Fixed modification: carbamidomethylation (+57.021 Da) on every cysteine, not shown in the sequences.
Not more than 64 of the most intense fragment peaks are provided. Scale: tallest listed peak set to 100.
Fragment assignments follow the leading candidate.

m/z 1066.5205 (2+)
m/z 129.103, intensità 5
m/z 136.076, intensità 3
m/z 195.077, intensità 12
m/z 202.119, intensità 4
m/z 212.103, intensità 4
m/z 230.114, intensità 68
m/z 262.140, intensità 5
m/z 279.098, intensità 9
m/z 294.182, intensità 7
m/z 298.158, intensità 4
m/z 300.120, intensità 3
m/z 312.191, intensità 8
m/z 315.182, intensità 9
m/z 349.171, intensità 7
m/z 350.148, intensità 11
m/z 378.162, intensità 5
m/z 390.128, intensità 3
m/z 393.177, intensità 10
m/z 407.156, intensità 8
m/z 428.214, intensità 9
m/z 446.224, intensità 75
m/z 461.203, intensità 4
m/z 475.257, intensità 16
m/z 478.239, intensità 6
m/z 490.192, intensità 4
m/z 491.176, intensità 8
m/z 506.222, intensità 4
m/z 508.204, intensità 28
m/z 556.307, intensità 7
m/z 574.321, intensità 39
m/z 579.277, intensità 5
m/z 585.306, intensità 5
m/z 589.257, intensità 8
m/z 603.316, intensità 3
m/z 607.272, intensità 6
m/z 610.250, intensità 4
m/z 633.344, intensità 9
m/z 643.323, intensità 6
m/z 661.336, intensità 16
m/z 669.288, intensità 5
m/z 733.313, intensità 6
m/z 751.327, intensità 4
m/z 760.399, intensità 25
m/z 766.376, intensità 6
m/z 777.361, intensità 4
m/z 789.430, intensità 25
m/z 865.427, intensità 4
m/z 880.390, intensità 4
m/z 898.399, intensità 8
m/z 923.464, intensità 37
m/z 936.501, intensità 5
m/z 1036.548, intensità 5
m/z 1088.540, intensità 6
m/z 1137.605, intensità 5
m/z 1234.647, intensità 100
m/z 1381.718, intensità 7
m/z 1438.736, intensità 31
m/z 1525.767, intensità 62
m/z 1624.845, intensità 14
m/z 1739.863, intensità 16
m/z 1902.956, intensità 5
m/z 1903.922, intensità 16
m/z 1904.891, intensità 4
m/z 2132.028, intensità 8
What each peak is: 129.103 (y1-18); 136.076 (imm Y); 202.119 (a2); 212.103 (b2-18); 230.114 (b2); 262.140 (y2); 279.098 (int(YD)); 294.182 (int(PTI-18)); 300.120 (int(PSD)); 312.191 (int(PTI)); 315.182 (int(WK)); 349.171 (y3); 350.148 (int(YW)); 393.177 (b3); 407.156 (int(QYD)); 428.214 (y4-18); 446.224 (y4); 475.257 (int(PTIY)); 490.192 (b4-18); 491.176 (b4-17); 506.222 (int(QYDV)); 508.204 (b4); 556.307 (y5-18); 574.321 (y5); 579.277 (a5); 589.257 (b5-18); 607.272 (b5); 661.336 (int(PTIYW)); 733.313 (b7-18); 751.327 (b7); 760.399 (y6); 789.430 (int(PTIYWK)); 880.390 (b8-18); 898.399 (b8); 923.464 (y7); 1036.548 (y8); 1137.605 (y9); 1234.647 (y10); 1381.718 (y11); 1438.736 (y12); 1525.767 (y13); 1624.845 (y14); 1739.863 (y15); 2132.028 (precursor)
Proposed peptide: TQYDVSGFPTIYWKPSDK [99%]
Modifications: none
Formula: C100H142N22O30
Calculated mass: 2131.0262 Da
Share of listed intensity explained: 87%
Bond coverage: 15 of 17
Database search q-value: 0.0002
Taxon: Trichoplusia ni
Observed mass: 2131.026 Da
Order not shown by the fragments: T1-Q2, D17-K18

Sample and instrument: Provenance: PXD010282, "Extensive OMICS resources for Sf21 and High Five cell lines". The study's record names Spodoptera frugiperda and Trichoplusia ni. Recorded for this sample: strain: High Five; material: cells; extract: tryptic peptides, high pH reversed-phase prefractionated; method: MaxQuant Andromeda peak list, HCD FTMS. Proteolytic enzyme: trypsin. Charge deconvolution was applied to those fragments whose charge was readable.